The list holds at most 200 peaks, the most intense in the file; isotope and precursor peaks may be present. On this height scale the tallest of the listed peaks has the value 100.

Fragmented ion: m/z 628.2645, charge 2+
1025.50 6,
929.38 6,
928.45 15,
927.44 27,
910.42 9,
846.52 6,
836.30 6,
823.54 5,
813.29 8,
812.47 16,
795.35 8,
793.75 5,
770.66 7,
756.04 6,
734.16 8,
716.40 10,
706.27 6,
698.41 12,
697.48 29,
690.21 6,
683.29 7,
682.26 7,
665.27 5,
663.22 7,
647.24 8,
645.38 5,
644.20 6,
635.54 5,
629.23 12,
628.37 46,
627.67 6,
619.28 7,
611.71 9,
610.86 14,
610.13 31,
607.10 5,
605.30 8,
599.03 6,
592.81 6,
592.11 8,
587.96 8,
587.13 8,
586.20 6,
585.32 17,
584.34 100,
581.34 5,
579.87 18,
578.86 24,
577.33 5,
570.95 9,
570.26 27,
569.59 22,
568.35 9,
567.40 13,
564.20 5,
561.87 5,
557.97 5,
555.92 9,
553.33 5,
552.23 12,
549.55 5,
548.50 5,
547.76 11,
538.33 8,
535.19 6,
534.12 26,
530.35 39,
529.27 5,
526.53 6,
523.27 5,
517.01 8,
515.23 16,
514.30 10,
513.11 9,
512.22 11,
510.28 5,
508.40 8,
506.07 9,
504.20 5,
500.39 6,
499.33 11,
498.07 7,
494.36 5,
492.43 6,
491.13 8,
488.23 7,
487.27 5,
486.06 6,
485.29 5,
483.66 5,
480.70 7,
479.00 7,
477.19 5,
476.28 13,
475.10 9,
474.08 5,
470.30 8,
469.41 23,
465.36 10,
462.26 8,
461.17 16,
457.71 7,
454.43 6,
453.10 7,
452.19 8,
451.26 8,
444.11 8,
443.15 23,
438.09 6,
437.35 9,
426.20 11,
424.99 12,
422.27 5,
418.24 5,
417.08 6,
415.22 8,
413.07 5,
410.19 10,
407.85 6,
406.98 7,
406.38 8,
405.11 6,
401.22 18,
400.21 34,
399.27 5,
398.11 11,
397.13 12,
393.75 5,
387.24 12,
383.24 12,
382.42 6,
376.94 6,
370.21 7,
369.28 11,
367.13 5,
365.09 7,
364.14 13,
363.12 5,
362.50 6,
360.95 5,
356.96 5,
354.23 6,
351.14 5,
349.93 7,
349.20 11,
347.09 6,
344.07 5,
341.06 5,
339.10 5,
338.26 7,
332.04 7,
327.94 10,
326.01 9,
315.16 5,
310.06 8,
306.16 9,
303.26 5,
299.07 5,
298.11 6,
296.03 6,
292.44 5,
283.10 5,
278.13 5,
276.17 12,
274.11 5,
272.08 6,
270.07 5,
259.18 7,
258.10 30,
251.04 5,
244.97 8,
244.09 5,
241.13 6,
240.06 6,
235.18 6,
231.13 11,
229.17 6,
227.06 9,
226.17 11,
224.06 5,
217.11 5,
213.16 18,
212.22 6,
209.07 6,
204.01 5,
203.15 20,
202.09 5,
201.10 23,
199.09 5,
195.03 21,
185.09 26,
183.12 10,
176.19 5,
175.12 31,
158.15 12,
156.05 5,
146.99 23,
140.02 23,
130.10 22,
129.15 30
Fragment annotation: y1 +R 175.12, y2 +K 303.26, y3 +P 400.21, y4 +S[Phospho] 567.40, y5 +D 682.26, y6 +I 795.35, y7 +D 910.42, y8 +D 1025.50, b2 +ET 231.13, b4 +DD 461.17, y3-NH3 383.24, y4-H3PO4 469.41, y5-H3PO4 584.34, y6-H3PO4 697.48, y7-H3PO4 812.47, y8-H3PO4 927.44, b2-H2O 213.16, b4-H2O 443.15, a2 203.15, b4-H2O isotope 444.11, y4-H3PO4 isotope 470.30, y5-H3PO4 isotope 585.32, y6-H3PO4 isotope 698.41, y7-H3PO4 isotope 813.29, y8-H3PO4 isotope 928.45
Best match: ETDDIDS[Phospho]PKR, firm, 99%
Modifications: phosphorylation on S7 | Molecular formula: C47H79N14O24P | Monoisotopic mass: 1254.5129 Da | Precursor error: +1.2 ppm | Protein: LIM and calponin homology domains-containing protein 1 (Limch1, Q3UH68) | Location: 163-172 | Organism: Mus musculus | Neutral mass: 1254.514 Da

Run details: This sample is of Mus musculus origin. These spectra were measured on Orbitrap Fusion Lumos. The fragment scans are low resolution (about ±0.5 m/z).